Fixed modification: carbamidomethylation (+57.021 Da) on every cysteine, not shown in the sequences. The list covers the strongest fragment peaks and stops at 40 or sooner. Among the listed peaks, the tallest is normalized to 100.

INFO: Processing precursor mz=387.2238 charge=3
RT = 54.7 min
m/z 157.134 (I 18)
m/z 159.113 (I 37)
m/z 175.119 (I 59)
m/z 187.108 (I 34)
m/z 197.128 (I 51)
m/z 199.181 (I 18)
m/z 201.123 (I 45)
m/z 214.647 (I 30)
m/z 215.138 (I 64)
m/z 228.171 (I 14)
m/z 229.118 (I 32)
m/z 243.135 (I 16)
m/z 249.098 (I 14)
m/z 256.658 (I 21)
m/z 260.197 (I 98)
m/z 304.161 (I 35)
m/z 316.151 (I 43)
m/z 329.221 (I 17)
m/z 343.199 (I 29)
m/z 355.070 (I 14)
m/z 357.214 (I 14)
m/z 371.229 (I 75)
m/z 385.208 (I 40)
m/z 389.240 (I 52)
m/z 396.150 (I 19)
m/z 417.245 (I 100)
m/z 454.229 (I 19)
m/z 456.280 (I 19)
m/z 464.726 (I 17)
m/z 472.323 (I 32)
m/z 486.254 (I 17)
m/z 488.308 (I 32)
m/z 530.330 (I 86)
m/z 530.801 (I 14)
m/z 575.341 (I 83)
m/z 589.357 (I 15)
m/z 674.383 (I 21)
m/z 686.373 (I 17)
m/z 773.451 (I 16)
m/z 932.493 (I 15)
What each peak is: 260.20 is y2 +IK, 389.24 is y3 +E, 488.31 is y4 +V, 575.34 is y5 +S, 932.49 is y8 +DIE, 530.80 is y9++ +K, 228.17 is b2 +VK, 343.20 is b3 +D, 456.28 is b4 +I, 371.23 is y3-H2O, 686.37 is y6-H2O, 316.15 is internal-ESV, 357.21 is internal-KDI, 486.25 is internal-KDIE
Proposed peptides: {"VKDIESVEIK": 0.99}
Chemical formula: C51H90N12O18; Precursor mass error: -0.0 ppm; Backbone bonds with an ion: 8 of 9; Taxon: Aquifex aeolicus; Neutral mass: 1158.650 Da; Stretches of unproven order: I9-K10

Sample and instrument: The sample was obtained from Aquifex aeolicus. The sample: strain: VF5; material: cells; medium: SME mineral medium with thiosulfate under H2/CO2; time: late exponential phase; extract: total protein extract (5% SDS), S-Trap digestion. Peptides were produced with trypsin as the protease. Acquisition details: instrument Q Exactive, fragmentation HCD.